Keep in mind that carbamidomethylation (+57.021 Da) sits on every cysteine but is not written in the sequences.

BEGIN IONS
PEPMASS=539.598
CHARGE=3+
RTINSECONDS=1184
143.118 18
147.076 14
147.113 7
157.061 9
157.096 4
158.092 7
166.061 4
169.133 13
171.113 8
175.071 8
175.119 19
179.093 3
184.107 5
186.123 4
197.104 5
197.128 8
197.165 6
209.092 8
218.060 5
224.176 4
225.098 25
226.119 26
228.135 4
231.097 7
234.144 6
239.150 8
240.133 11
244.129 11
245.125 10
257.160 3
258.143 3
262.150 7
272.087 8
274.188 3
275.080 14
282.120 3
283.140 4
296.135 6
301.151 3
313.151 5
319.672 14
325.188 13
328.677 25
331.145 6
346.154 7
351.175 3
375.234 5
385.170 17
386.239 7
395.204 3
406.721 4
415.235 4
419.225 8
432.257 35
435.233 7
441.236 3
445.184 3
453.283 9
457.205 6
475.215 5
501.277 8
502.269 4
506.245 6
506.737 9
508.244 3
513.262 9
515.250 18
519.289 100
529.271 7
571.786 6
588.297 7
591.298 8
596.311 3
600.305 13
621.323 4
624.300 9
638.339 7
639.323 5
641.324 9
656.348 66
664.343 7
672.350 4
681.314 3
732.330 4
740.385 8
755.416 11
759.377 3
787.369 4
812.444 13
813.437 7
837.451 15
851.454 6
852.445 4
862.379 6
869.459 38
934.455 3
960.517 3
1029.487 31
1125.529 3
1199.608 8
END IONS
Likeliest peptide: SSDKGLCGGVHSGLSR (0.99)
Theoretical neutral mass: 1615.7737 Da
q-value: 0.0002
From protein: ATP synthase subunit gamma (MMYC01_200549, A0A175WGP4)
Protein positions: 101-116
Measured neutral mass: 1615.772 Da
Peptide ends: one end was not made by the enzyme
Residues the ladder does not order: none
Peak labels:
y1: 175.119
y2: 262.150
y3: 375.234
y4: 432.257
y5: 519.289
y6: 656.348
y6^2: 328.677
y7: 755.416
y8: 812.444
y8^2: 406.721
y9: 869.459
y9^2: 435.233
y10: 1029.487
y10^2: 515.250
y11^2: 571.786
y12: 1199.608
y12^2: 600.305
y13^2: 664.343
b2: 175.071
b5: 475.215
b6: 588.297
b9: 862.379
y1-NH3: 158.092
y2-NH3: 245.125
y4-NH3: 415.235
y5-H2O: 501.277
y5-NH3: 502.269
y6-H2O: 638.339
y6-NH3: 639.323
y6-H2O^2: 319.672
y9-H2O: 851.454
y10-H2O^2: 506.245
y10-NH3^2: 506.737
y12-H2O^2: 591.298
b2-H2O: 157.061
b3-H2O: 272.087
b5-H2O: 457.205
a2: 147.076
internal-GL-CO: 143.118
internal-GV: 157.096
internal-GL: 171.113
internal-KG: 186.123
internal-HS-CO: 197.104
internal-CG: 218.060
internal-HS: 225.098
internal-SGL-H2O: 240.133
internal-DK: 244.129
internal-SGL: 258.143
internal-CGG: 275.080
internal-HSG: 282.120
internal-DKG: 301.151
internal-GLC: 331.145
internal-GGVH: 351.175
internal-HSGL: 395.204

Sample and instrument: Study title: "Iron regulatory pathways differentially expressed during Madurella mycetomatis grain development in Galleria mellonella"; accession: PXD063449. Source species: Madurella mycetomatis. Conditions of this sample: strain: MM55; material: mycelia; treatment: iron limitation; time: 7 days; medium: iron-deplete yeast nitrogen base with glucose and glutamine, pH 6.5; extract: SDS lysate, FASP tryptic digest. The digestion used trypsin. Instrument = Q Exactive; fragmentation = HCD.